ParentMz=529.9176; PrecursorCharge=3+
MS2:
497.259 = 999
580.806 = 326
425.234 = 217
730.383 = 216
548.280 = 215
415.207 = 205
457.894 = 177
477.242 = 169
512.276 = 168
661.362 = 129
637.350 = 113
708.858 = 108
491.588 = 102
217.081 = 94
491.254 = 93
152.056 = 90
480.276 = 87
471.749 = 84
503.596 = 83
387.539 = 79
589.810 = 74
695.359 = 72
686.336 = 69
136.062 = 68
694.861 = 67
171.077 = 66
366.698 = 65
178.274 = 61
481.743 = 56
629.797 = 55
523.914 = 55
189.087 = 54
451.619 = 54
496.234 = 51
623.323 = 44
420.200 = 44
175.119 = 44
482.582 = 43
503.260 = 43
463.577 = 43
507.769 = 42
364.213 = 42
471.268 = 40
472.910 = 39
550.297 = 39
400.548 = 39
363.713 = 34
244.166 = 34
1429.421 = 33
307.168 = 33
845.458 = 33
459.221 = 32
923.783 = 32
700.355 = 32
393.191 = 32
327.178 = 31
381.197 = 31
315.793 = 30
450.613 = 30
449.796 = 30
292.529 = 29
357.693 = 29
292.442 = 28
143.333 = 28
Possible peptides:
1) TDIHRHS[Phospho]LASQSR 99%
Chemical formula: C61H103N24O24P | Calculated mass: 1586.7315 Da | Bonds covered: 8 of 12 | Residues the ladder does not order: H4-R5, H6-S7, S10-S12
Marked peaks:
  175.12 y1
  477.24 y4
  548.28 y5
  661.36 y6
  629.80 y10++
  420.20 y10+++
  686.34 y11++
  457.89 y11+++
  496.23 y12+++
  217.08 b2
  623.32 b5
  730.38 y7-H3PO4
  512.28 y9-H3PO4++
  580.81 y10-H3PO4++
  637.35 y11-H3PO4++
  694.86 y12-H3PO4++
  415.21 b7-H3PO4++
  471.75 b8-H3PO4++
  189.09 a2
  497.26 prec-H3PO4+++
  523.91 prec-H2O+++
  695.36 y12-H3PO4++ M+1

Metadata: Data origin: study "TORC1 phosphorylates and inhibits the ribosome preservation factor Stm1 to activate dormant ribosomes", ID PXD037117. Species in the dataset: Saccharomyces cerevisiae and Homo sapiens. Recorded for this sample: extract: phosphopeptides (Fe(III)-IMAC enrichment). Acquired on Orbitrap Fusion Lumos.